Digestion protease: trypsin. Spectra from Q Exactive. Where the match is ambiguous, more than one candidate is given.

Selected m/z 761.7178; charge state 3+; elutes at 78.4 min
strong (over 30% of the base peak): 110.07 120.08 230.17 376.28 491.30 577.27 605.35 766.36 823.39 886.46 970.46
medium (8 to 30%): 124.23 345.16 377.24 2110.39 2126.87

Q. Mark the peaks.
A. y1 +K(+229.16) 376.28 | y2 +D 491.30 | y3 +N 605.35 | y6 +GSH 886.46 | b1 +(+229.16)-F 377.24 | b4 +EME 766.36 | b5 +G 823.39 | b6 +F 970.46 | imm. H 110.07 | imm. F 120.08 | whole tag 230.17

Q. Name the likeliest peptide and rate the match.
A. (+229.16)-FEMEGFNSLLGSHNDK(+229.16) 0.99